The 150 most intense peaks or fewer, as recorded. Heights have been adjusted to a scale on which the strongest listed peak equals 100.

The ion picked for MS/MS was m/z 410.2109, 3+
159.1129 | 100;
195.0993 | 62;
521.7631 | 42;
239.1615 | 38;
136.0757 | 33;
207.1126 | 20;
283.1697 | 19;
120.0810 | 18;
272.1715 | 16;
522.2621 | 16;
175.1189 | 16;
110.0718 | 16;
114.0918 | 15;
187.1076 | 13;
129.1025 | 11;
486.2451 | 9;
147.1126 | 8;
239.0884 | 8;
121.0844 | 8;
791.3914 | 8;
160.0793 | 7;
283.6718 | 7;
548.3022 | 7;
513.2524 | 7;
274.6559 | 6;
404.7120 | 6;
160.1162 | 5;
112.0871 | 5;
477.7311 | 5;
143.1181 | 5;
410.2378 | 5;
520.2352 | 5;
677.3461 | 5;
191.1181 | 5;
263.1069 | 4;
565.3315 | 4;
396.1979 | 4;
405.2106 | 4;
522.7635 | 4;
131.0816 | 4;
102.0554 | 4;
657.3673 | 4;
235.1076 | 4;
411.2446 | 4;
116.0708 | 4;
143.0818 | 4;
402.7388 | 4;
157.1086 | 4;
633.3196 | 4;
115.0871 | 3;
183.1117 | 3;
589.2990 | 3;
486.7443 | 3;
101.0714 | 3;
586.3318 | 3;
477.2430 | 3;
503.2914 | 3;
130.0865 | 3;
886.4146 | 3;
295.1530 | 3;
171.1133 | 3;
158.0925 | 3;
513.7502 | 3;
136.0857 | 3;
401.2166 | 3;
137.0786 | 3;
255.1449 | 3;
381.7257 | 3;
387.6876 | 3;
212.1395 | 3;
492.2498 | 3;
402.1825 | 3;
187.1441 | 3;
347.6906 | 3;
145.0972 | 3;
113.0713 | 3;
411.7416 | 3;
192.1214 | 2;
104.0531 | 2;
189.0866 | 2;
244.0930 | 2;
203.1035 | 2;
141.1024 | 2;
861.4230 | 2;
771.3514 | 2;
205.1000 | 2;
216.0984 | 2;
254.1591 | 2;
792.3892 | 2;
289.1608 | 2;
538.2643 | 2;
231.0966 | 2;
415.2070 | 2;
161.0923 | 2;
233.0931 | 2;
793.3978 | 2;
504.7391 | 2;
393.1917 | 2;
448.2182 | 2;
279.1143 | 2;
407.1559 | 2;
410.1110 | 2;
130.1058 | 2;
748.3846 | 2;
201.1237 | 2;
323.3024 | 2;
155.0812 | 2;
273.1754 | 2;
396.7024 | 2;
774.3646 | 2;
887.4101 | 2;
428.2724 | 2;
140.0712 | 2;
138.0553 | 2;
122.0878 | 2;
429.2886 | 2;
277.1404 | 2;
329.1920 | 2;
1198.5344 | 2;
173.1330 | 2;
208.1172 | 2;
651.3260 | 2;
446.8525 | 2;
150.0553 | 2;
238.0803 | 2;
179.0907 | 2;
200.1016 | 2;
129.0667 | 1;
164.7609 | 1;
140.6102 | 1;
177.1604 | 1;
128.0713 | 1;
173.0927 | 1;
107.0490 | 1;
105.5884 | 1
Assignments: 175.1189 (y1+), 272.1715 (y2+), 428.2724 (y3+), 565.3315 (y4+), 283.1697 (y4++), 347.6906 (y5++), 404.7120 (y6++), 486.2451 (y7++), 521.7631 (y8++), 187.1076 (b2+), 157.1086 (y1-H2O+), 158.0925 (y1-NH3+), 254.1591 (y2-H2O+), 255.1449 (y2-NH3+), 548.3022 (y4-NH3+), 274.6559 (y4-NH3++), 677.3461 (y5-NH3+), 791.3914 (y6-NH3+), 396.1979 (y6-NH3++), 477.2430 (y7-H2O++), 477.7311 (y7-NH3++), 513.2524 (y8-NH3++), 159.1129 (a2+), 143.1181 (int(VA-CO)), 171.1133 (int(VA)), 207.1126 (int(AY-CO)), 216.0984 (int(NE-CO)), 235.1076 (int(AY)), 244.0930 (int(NE)), 407.1559 (int(YNE)), 448.2182 (int(VAYN)), 102.0554 (imm(E)), 110.0718 (imm(H)), 112.0871 (imm(R-NH3)), 136.0757 (imm(Y)), 137.0786 (imm(Y) M+1), 160.1162 (a2+ M+1), 208.1172 (int(AY-CO) M+1), 273.1754 (y2+ M+1), 283.6718 (y4++ M+1), 396.7024 (y6-NH3++ M+1), 405.2106 (y6++ M+1), 486.7443 (y7++ M+1), 513.7502 (y8-NH3++ M+1), 522.2621 (y8++ M+1), 522.7635 (y8++ M+2), 792.3892 (y6-NH3+ M+1), 793.3978 (y6-NH3+ M+2)
Assignment: SVAYNEHRPR (prob. 99%)
Bond coverage: 8 of 9
Observed mass: 1227.611 Da

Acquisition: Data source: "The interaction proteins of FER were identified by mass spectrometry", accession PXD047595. The material is from Arabidopsis thaliana. Protease used: trypsin. Instrument and fragmentation method: Q Exactive Plus, HCD.